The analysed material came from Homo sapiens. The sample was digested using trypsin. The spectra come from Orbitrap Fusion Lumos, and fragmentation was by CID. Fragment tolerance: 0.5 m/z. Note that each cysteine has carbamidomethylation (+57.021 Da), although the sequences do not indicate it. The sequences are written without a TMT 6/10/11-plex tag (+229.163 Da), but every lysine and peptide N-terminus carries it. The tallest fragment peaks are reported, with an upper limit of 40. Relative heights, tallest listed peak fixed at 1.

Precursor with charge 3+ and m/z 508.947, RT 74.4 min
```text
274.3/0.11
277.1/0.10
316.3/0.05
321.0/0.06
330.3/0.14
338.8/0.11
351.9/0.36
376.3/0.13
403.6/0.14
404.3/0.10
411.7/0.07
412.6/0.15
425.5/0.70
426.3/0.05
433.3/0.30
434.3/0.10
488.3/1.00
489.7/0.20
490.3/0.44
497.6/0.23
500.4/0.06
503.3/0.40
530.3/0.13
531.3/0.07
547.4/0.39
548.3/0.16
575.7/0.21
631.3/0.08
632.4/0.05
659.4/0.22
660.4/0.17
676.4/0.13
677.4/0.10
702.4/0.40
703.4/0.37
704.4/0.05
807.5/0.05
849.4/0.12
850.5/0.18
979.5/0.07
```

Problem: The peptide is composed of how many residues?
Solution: Residues: 9.

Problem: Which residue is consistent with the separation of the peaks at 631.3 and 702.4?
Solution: The peaks are 71.1 apart, matching alanine (A) with residue mass 71.0.

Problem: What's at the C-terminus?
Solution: Lysine, K.

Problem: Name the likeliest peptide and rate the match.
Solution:
- LCQAFENGK: secure

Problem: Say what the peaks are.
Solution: 376.3 y(1) | 433.3 y(2) | 547.4 y(3) | 274.3 y(3)(2+) | 676.4 y(4) | 338.8 y(4)(2+) | 412.6 y(5)(2+) | 631.3 b(3) | 316.3 b(3)(2+) | 702.4 b(4) | 351.9 b(4)(2+) | 849.4 b(5) | 425.5 b(5)(2+) | 489.7 b(6)(2+) | 575.7 b(8)(2+) | 530.3 y(3)-NH3 | 659.4 y(4)-NH3 | 434.3 y(2) isotope | 548.3 y(3) isotope

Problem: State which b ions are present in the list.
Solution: b3, b4, b5, b6 and b8.

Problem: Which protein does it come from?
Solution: Rho GTPase-activating protein 45 (ARHGAP45, Q92619), residues 808 to 816.